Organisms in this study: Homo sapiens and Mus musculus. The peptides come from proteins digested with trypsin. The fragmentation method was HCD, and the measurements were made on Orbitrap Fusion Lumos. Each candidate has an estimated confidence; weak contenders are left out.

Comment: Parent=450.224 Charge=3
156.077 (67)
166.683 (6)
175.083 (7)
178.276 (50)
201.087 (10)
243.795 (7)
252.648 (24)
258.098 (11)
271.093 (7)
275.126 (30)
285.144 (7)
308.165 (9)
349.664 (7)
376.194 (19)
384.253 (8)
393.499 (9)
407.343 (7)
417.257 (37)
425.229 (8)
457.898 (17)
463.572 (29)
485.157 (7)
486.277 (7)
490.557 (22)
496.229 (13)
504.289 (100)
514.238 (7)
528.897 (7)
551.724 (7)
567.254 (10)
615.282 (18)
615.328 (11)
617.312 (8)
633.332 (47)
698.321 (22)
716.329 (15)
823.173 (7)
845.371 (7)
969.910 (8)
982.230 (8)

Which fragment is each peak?
252.648: y5++; 308.165: y6-H2O++; 349.664: b7-H2O++; 417.257: y4; 486.277: y5-H2O; 496.229: b5-H2O; 504.289: y5; 514.238: b5; 615.282: b6; 633.332: y6; 698.321: b7-H2O; 716.329: b7; 845.371: b8

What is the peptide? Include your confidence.
DGARNTTESGGRK
Posterior probability: 0.99

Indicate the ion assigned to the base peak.
At m/z 504.289: y5, corresponding to the last 5 residues (SGGRK), charge 1+.

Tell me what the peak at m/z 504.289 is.
The signal at m/z 504.289 corresponds to y5, namely the last 5 residues (SGGRK), charge 1+.

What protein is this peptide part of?
Cysteine-rich PDZ-binding protein (CRIPT, Q9P021, Homo sapiens), residues 21 to 33 (shared; other genes: 1).